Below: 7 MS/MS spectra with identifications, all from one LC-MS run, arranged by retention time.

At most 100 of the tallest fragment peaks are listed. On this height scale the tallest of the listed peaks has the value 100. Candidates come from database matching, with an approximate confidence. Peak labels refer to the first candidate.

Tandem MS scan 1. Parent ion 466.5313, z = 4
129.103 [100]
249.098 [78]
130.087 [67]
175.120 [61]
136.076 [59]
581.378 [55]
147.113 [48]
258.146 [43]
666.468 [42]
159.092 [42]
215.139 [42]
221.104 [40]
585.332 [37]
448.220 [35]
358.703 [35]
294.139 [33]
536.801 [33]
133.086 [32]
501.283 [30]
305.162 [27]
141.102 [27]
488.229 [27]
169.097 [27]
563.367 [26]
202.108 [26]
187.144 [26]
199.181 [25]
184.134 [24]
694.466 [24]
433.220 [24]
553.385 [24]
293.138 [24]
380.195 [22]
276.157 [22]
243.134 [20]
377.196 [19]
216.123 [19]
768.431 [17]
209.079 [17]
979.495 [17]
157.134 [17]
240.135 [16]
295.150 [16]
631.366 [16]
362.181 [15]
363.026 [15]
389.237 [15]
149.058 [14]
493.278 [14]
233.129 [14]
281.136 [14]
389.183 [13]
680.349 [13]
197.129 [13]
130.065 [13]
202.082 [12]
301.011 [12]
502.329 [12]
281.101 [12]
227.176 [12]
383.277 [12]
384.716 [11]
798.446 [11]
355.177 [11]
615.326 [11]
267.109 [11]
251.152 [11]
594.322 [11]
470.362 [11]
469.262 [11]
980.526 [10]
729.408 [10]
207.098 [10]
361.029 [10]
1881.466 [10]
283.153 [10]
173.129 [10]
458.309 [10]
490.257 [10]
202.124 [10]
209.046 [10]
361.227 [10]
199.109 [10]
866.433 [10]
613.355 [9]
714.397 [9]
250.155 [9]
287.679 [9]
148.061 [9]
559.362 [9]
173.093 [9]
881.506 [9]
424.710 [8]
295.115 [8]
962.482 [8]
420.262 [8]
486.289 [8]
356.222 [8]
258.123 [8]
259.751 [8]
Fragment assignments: 175.120 (y1) | 501.283 (y7^2+) | 536.801 (y8^2+) | 585.332 (y9^2+) | 227.176 (b2) | 383.277 (b3) | 581.378 (b5) | 694.466 (b6) | 798.446 (y6-NH3) | 563.367 (b5-H2O) | 199.181 (a2) | 553.385 (a5) | 666.468 (a6) | 159.092 (immonium W)
Peptide: LLRPTIPAWIELRER
Estimated confidence: almost certain, 99%
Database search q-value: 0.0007

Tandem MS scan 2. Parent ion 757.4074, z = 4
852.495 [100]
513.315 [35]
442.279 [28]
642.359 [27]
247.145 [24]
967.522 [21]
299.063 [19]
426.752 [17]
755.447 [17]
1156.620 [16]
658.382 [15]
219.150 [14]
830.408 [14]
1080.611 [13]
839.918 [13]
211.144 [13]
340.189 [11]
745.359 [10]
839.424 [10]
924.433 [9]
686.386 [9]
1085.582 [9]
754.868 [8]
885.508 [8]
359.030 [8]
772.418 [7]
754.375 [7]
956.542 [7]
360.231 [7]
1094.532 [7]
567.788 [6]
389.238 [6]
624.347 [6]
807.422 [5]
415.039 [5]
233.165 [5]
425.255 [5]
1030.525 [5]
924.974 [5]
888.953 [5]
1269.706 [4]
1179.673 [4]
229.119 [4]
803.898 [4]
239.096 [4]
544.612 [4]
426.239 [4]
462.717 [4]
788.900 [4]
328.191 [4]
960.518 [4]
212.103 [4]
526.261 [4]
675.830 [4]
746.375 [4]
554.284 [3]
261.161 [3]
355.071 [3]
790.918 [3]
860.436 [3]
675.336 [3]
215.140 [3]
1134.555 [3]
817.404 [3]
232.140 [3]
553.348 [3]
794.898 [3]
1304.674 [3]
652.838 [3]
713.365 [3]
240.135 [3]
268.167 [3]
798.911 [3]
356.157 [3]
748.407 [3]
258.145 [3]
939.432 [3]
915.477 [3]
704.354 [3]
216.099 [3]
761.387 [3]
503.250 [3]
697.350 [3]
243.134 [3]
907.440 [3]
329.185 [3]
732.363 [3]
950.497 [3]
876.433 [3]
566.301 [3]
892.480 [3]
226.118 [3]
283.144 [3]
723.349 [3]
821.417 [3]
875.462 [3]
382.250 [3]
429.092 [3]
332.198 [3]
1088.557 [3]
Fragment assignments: 232.140 (y2) | 442.279 (y4) | 513.315 (y5) | 642.359 (y6) | 755.447 (y7) | 852.495 (y8) | 426.752 (y8^2+) | 967.522 (y9) | 1080.611 (y10) | 1179.673 (y11) | 268.167 (b3) | 1094.532 (b10) | 1304.674 (b12) | 652.838 (b12^2+) | 788.900 (b15^2+) | 526.261 (b15^3+) | 839.424 (b16^2+) | 888.953 (b17^2+) | 425.255 (y4-NH3) | 624.347 (y6-H2O) | 950.497 (y9-NH3) | 830.408 (b16-H2O^2+) | 915.477 (b18-H2O^2+) | 211.144 (PL internal) | 215.140 (LE-CO internal) | 216.099 (SQ internal) | 229.119 (LD internal) | 240.135 (GTV-H2O internal) | 243.134 (LE internal) | 258.145 (GTV internal) | 329.185 (LSQ internal) | 340.189 (PLE internal) | 426.239 (PLSQ internal) | 839.918 (b16^2+ isotope)
Peptide: AVPVKDHEAM(+15.99)PLSQGTVAVLDPLEAPLGR
Estimated confidence: almost certain, 99%
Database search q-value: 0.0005

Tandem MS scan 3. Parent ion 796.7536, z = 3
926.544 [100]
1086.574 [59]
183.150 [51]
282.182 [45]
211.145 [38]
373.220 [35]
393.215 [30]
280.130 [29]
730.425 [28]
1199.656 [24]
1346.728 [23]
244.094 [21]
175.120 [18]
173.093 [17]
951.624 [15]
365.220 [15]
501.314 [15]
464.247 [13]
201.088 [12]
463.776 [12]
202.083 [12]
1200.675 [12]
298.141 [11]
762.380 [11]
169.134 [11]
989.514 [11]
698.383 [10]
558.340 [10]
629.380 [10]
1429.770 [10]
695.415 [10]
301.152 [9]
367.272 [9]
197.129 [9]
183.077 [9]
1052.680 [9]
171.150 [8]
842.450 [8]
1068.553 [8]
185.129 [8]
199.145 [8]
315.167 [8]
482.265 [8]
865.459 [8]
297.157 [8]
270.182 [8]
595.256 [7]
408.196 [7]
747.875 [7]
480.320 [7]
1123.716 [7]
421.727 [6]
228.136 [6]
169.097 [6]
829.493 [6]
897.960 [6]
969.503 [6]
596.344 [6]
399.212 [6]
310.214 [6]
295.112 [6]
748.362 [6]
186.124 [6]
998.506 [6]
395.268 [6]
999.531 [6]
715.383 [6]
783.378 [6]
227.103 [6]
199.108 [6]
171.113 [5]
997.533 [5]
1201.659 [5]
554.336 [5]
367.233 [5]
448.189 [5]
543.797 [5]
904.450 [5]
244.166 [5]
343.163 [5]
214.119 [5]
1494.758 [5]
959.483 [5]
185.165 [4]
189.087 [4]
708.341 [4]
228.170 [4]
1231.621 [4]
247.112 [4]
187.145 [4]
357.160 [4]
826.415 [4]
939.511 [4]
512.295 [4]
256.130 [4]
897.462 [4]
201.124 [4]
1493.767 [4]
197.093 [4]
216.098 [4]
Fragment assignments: 175.120 (y1) | 373.220 (y3) | 501.314 (y4) | 629.380 (y5) | 730.425 (y6) | 829.493 (y7) | 926.544 (y8) | 463.776 (y8^2+) | 1086.574 (y9) | 543.797 (y9^2+) | 1199.656 (y10) | 1346.728 (y11) | 1493.767 (y12) | 897.462 (y15^2+) | 989.514 (y17^2+) | 201.088 (b2) | 298.141 (b3) | 482.265 (b5) | 1068.553 (y9-H2O) | 1429.770 (y12-CH4SO) | 865.459 (y15-CH4SO^2+) | 183.077 (b2-H2O) | 280.130 (b3-H2O) | 393.215 (b4-H2O) | 464.247 (b5-H2O) | 173.093 (a2) | 169.097 (AP internal) | 169.134 (PV-CO internal) | 171.113 (PT-CO internal) | 183.150 (PL-CO internal) | 185.129 (LA internal) | 186.124 (NV-CO internal) | 197.129 (PV internal) | 199.108 (PT internal) | 201.124 (IS internal) | 202.083 (SN internal) | 211.145 (PL internal) | 214.119 (NV internal) | 247.112 (VM(+15.99) internal) | 282.182 (APL internal) | 295.112 (M(+15.99)F internal) | 297.157 (ISN-H2O internal) | 301.152 (SNV internal) | 315.167 (ISN internal) | 357.160 (C(+57.02)PV internal) | 395.268 (PLAI internal) | 408.196 (M(+15.99)FL internal) | 448.189 (SNVM(+15.99) internal) | 554.336 (PVTQK internal) | 596.344 (PLAISN internal) | 897.960 (y15^2+ isotope) | 1494.758 (y12 isotope)
Peptide: EAPLAISNVM(+15.99)FLC(+57.02)PVTQKPTR
Estimated confidence: almost certain, 99%
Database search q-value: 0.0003
Likely also present: GDAVQATPVILTLAPK (2+), giving 244.094 (b3) | 244.166 (y2) | 343.163 (b4) | 951.624 (y9) | 1052.680 (y10) | 1123.716 (y11)

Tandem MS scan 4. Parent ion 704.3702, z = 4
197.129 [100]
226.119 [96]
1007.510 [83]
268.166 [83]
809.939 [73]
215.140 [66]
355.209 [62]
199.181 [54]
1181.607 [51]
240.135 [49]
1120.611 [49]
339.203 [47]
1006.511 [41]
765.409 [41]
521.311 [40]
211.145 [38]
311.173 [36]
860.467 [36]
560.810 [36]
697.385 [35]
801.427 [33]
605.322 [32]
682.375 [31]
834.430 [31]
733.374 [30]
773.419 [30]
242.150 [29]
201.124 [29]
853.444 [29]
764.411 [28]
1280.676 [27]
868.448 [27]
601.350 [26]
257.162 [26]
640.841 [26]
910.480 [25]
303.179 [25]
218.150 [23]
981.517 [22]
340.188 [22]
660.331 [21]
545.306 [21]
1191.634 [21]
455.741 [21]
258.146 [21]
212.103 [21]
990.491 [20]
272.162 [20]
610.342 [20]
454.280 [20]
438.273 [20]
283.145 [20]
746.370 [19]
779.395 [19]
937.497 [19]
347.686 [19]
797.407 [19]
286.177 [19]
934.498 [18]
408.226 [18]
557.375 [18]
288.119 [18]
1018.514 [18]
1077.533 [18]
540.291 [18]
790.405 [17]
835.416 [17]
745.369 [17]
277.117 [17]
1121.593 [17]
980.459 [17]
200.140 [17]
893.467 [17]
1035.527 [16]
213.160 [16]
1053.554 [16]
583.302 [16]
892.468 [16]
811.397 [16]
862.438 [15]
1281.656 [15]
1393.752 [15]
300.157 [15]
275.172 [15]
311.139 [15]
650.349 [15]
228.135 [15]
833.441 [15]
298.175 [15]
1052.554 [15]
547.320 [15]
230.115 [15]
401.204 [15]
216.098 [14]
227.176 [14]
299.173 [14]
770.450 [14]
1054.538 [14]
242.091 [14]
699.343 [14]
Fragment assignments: 275.172 (y2) | 682.375 (y5) | 797.407 (y6) | 868.448 (y7) | 981.517 (y8) | 1052.554 (y9) | 1181.607 (y10) | 1280.676 (y11) | 640.841 (y11^2+) | 1393.752 (y12) | 697.385 (y12^2+) | 809.939 (y14^2+) | 540.291 (y14^3+) | 860.467 (y15^2+) | 257.162 (y2-H2O) | 258.146 (y2-NH3) | 779.395 (y6-H2O) | 1035.527 (y9-NH3) | 801.427 (y14-NH3^2+) | 1077.533 (b10-H2O) | 1053.554 (y9 isotope)
Peptide: GNTTLQFYGLTPQLVEAIADRNHQK
Estimated confidence: highly likely, 90%
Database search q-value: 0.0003

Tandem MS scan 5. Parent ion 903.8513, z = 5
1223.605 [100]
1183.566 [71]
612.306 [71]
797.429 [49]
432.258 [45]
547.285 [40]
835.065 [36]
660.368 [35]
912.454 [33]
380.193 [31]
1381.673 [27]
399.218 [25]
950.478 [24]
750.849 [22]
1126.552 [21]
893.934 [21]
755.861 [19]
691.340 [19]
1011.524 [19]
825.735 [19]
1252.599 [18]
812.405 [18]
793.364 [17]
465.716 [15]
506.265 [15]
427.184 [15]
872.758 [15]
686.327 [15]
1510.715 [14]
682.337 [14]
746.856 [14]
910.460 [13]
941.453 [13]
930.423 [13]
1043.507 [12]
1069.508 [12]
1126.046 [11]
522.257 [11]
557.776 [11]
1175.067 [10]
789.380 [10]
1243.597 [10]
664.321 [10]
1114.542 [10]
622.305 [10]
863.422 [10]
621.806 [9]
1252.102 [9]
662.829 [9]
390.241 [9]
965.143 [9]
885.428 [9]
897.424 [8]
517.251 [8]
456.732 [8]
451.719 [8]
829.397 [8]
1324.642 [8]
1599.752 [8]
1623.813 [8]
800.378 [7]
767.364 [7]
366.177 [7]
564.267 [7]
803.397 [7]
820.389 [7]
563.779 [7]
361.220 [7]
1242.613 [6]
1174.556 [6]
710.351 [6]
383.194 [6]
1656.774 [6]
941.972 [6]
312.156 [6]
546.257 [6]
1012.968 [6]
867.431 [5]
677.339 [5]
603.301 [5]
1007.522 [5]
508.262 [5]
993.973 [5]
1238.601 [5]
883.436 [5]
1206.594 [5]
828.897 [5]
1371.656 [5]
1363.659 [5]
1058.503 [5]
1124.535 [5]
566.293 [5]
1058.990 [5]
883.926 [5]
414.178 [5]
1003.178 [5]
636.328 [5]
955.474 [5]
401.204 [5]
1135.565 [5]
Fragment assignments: 361.220 (y3) | 432.258 (y4) | 547.285 (y5) | 660.368 (y6) | 797.429 (y7) | 399.218 (y7^2+) | 912.454 (y8) | 456.732 (y8^2+) | 1011.524 (y9) | 506.265 (y9^2+) | 1126.552 (y10) | 563.779 (y10^2+) | 1223.605 (y11) | 612.306 (y11^2+) | 1324.642 (y12) | 662.829 (y12^2+) | 1381.673 (y13) | 691.340 (y13^2+) | 1510.715 (y14) | 755.861 (y14^2+) | 1623.813 (y15) | 812.405 (y15^2+) | 893.934 (y16^2+) | 950.478 (y17^2+) | 380.193 (b3) | 517.251 (b4) | 664.321 (b5) | 793.364 (b6) | 930.423 (b7) | 465.716 (b7^2+) | 1043.507 (b8) | 522.257 (b8^2+) | 1114.542 (b9) | 557.776 (b9^2+) | 1242.613 (b10) | 621.806 (b10^2+) | 1371.656 (b11) | 686.327 (b11^2+) | 750.849 (b12^2+) | 1599.752 (b13) | 800.378 (b13^2+) | 1656.774 (b14) | 828.897 (b14^2+) | 897.424 (b15^2+) | 1012.968 (b18^2+) | 1069.508 (b19^2+) | 1126.046 (b20^2+) | 1183.566 (b21^2+) | 789.380 (b21^3+) | 1252.102 (b22^2+) | 835.065 (b22^3+) | 872.758 (b23^3+) | 910.460 (b24^3+) | 603.301 (y11-H2O^2+) | 1363.659 (y13-H2O) | 682.337 (y13-H2O^2+) | 746.856 (y14-H2O^2+) | 803.397 (y15-H2O^2+) | 885.428 (y16-NH3^2+) | 941.972 (y17-NH3^2+) | 1174.556 (b21-H2O^2+) | 636.328 (a5) | 312.156 (PDV internal) | 366.177 (IDH internal) | 390.241 (ILY internal) | 401.204 (LEGT internal) | 414.178 (EHF internal) | 427.184 (PDVD internal) | 622.305 (b10^2+ isotope) | 829.397 (b14^2+ isotope) | 1175.067 (b21-H2O^2+ isotope) | 1252.599 (b22^2+ isotope)
Peptide: LHEHFEHLAQEEVGHSSGLIDHILYLEGTPDVDHLDAVSR
Estimated confidence: almost certain, 99%
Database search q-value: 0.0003

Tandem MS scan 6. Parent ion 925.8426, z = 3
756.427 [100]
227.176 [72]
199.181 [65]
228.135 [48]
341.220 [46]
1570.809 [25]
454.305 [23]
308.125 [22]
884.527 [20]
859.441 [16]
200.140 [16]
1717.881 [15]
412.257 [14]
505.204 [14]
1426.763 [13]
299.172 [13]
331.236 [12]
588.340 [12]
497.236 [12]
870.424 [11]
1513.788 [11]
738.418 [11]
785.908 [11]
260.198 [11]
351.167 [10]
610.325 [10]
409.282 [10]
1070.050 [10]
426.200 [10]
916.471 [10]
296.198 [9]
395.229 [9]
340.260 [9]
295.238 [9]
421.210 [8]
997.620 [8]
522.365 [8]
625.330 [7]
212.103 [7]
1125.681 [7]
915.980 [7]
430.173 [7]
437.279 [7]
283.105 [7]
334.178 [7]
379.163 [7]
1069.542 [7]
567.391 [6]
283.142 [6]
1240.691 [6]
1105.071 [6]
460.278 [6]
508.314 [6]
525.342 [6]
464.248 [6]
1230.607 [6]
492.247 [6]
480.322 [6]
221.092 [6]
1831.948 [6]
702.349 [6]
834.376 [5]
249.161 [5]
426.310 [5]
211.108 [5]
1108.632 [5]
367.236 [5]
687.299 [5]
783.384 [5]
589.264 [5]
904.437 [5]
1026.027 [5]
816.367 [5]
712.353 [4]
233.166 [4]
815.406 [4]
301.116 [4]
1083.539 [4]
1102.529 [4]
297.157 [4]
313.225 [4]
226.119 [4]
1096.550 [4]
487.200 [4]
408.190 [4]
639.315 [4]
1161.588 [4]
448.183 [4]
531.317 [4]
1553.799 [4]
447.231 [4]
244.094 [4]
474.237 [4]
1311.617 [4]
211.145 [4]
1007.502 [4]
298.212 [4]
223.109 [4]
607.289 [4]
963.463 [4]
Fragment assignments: 260.198 (y2) | 331.236 (y3) | 460.278 (y4) | 531.317 (y5) | 588.340 (y6) | 756.427 (y8) | 884.527 (y9) | 997.620 (y10) | 1125.681 (y11) | 1240.691 (y12) | 1426.763 (y14) | 1513.788 (y15) | 1570.809 (y16) | 785.908 (y16^2+) | 1717.881 (y17) | 859.441 (y17^2+) | 915.980 (y18^2+) | 1026.027 (y20^2+) | 1069.542 (y21^2+) | 1105.071 (y22^2+) | 227.176 (b2) | 340.260 (b3) | 454.305 (b4) | 567.391 (b5) | 313.225 (y3-H2O) | 738.418 (y8-H2O) | 1108.632 (y11-NH3) | 1553.799 (y16-NH3) | 1096.550 (y22-NH3^2+) | 437.279 (b4-NH3) | 199.181 (a2) | 426.310 (a4) | 200.140 (IN-CO internal) | 221.092 (GY internal) | 226.119 (PAG internal) | 228.135 (IN internal) | 244.094 (DQ internal) | 297.157 (PAGA internal) | 299.172 (NLA internal) | 308.125 (SGY internal) | 334.178 (GYL internal) | 341.220 (LIN internal) | 379.163 (ASGY internal) | 412.257 (INLA internal) | 421.210 (SGYL internal) | 426.200 (PAGAE internal) | 497.236 (PAGAEA internal) | 1070.050 (y21^2+ isotope)
Peptide: LLINLASGYLFGSGEDQLKPAGAEALK
Estimated confidence: almost certain, 99%
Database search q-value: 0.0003

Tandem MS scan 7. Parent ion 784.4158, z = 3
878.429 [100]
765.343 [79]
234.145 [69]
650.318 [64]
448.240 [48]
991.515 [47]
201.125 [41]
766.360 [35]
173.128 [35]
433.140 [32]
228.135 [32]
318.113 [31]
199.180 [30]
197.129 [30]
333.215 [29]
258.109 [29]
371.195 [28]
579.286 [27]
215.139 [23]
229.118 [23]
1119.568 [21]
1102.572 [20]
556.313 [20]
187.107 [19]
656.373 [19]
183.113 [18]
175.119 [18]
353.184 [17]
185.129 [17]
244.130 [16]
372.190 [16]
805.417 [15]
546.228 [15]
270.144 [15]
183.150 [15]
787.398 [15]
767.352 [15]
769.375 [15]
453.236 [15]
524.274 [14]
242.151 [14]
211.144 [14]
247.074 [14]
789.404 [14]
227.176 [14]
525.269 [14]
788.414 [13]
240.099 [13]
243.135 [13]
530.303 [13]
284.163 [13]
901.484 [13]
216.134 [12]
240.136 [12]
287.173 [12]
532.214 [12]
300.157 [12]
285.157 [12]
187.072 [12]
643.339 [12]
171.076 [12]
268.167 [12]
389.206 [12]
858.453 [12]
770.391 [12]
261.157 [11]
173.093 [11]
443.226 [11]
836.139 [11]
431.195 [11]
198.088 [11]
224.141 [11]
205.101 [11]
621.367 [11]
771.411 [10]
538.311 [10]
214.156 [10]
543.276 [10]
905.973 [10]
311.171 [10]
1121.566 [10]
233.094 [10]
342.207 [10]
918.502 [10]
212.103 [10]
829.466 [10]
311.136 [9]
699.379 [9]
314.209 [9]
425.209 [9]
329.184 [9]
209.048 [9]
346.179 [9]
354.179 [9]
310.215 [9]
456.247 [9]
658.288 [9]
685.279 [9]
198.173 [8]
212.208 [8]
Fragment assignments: 234.145 (y2) | 333.215 (y3) | 448.240 (y4) | 579.286 (y5) | 650.318 (y6) | 765.343 (y7) | 878.429 (y8) | 991.515 (y9) | 1119.568 (y10) | 201.125 (b2) | 389.206 (b4) | 805.417 (b8) | 918.502 (b9) | 216.134 (y2-H2O) | 183.113 (b2-H2O) | 270.144 (b3-H2O) | 371.195 (b4-H2O) | 656.373 (b7-H2O) | 787.398 (b8-H2O) | 173.128 (a2) | 244.130 (SGV internal) | 285.157 (GVQ internal) | 300.157 (LDA internal) | 318.113 (DAM internal) | 329.184 (LASG internal) | 346.179 (TML internal) | 372.190 (SGVQ internal) | 431.195 (LDAM internal) | 433.140 (DAMD internal)
Peptide: LSSTLATMLASGVQLLDAMDVSK
Estimated confidence: almost certain, 99%
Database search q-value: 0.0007

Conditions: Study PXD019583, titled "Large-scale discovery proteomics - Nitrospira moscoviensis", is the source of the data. The sample was sourced from Nitrospira moscoviensis. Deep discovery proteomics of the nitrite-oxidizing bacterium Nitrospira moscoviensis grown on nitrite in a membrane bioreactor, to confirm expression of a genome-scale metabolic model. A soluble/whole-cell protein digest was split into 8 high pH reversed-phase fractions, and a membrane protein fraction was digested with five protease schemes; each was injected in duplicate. Recorded for this sample: strain: M-1; genome: NZ_CP011801.1; material: cells; medium: NOB mineral salts medium with nitrite; setting: membrane bioreactor, steady state; extract: membrane protein fraction (DDM solubilised). Enzyme used for proteolysis: trypsin. Instrument = Q Exactive.